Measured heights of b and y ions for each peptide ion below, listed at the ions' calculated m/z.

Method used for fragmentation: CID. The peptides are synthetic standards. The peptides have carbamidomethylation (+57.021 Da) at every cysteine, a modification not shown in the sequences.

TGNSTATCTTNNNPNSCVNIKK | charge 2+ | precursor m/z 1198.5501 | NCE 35
388.292	10 [y3]
461.199	40 [b5]
502.335	160 [y4]
532.236	20 [b6]
601.403	60 [y5]
633.284	40 [b7]
761.434	140 [y6]
793.315	30 [b8]
802.396	20 [y14^2+]
848.466	180 [y7]
882.412	60 [y15^2+]
894.362	30 [b9]
932.936	240 [y16^2+]
962.509	70 [y8]
968.454	190 [y17^2+]
995.410	60 [b10]
1018.978	140 [y18^2+]
1059.562	999 [y9]
1062.494	260 [y19^2+]
1109.453	80 [b11]
1119.516	80 [y20^2+]
1125.497	40 [b21^2+]
1148.026	40 [y21^2+]
1173.604	450 [y10]
1223.496	80 [b12]
1287.647	240 [y11]
1337.539	190 [b13]
1401.690	250 [y12]
1434.591	20 [b14]
1502.738	260 [y13]
1548.634	40 [b15]
1603.786	220 [y14]
1635.666	30 [b16]
1763.816	150 [y15]
1795.697	20 [b17]
1864.864	100 [y16]
1894.765	40 [b18]
1935.901	30 [y17]

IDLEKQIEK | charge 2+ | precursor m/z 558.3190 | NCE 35
229.118	160 [b2]
259.153	10 [y4^2+]
276.155	80 [y2]
300.174	20 [b5^2+]
323.200	10 [y5^2+]
342.202	70 [b3]
364.203	20 [b6^2+]
387.721	30 [y6^2+]
389.239	70 [y3]
420.745	20 [b7^2+]
444.263	999 [y7^2+]
471.245	140 [b4]
485.266	100 [b8^2+]
501.777	889 [y8^2+]
517.298	200 [y4]
599.340	60 [b5]
645.393	370 [y5]
727.398	80 [b6]
774.436	310 [y6]
840.483	150 [b7]
887.520	270 [y7]
969.525	280 [b8]
1002.547	80 [y8]

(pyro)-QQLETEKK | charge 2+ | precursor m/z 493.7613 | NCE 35
147.113	220 [y1]
240.098	999 [b2]
275.208	360 [y2]
317.674	40 [y5^2+]
353.182	100 [b3]
374.216	140 [y6^2+]
404.250	50 [y3]
420.709	60 [b7^2+]
438.245	80 [y7^2+]
482.225	130 [b4]
505.298	40 [y4]
583.272	110 [b5]
634.341	50 [y5]
712.315	180 [b6]
747.425	619 [y6]
840.410	180 [b7]

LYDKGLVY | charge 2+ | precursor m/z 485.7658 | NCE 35
182.081	470 [y1]
277.155	240 [b2]
281.150	150 [y2]
392.182	40 [b3]
394.234	20 [y3]
395.229	80 [b7^2+]
451.255	30 [y4]
520.277	20 [b4]
579.350	70 [y5]
690.382	250 [b6]
694.377	909 [y6]
789.451	999 [b7]
857.440	110 [y7]

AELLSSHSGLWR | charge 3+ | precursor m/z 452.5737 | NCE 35
201.087	220 [b2]
314.171	100 [b3]
361.198	10 [y2]
378.201	20 [y6^2+]
421.717	50 [y7^2+]
427.255	50 [b4]
465.233	300 [y8^2+]
514.287	10 [b5]
521.775	529 [y9^2+]
578.317	999 [y10^2+]
618.336	20 [y5]
642.838	60 [y11^2+]

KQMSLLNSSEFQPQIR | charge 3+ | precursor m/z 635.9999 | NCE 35
257.161	110 [b2]
288.203	30 [y2]
321.190	20 [y5^2+]
388.201	20 [b3]
394.724	50 [y6^2+]
408.226	10 [b7^2+]
416.262	30 [y3]
451.742	40 [b8^2+]
459.246	20 [y7^2+]
475.233	10 [b4]
495.258	30 [b9^2+]
502.762	50 [y8^2+]
513.314	999 [y4]
546.278	40 [y9^2+]
559.779	200 [b10^2+]
588.317	50 [b5]
603.299	60 [y10^2+]
641.373	50 [y5]
659.841	40 [y11^2+]
697.343	849 [b12^2+]
701.401	80 [b6]
745.869	10 [b13^2+]
788.441	300 [y6]
809.898	40 [b14^2+]
815.444	50 [b7]
825.419	10 [y14^2+]
866.440	190 [b15^2+]
902.476	40 [b8]
917.484	80 [y7]
989.508	30 [b9]
1004.516	30 [y8]
1118.551	80 [b10]
1265.620	30 [b11]
1393.678	40 [b12]

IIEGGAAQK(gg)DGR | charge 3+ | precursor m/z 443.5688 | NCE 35
227.175	180 [b2]
232.140	40 [y2]
347.167	20 [y3]
356.218	30 [b3]
394.704	30 [y6^2+]
430.223	10 [y7^2+]
458.733	20 [y8^2+]
487.244	200 [y9^2+]
541.298	10 [b6]
549.283	20 [b10^2+]
551.765	999 [y10^2+]
589.305	30 [y4]
608.307	140 [y11^2+]
717.364	10 [y5]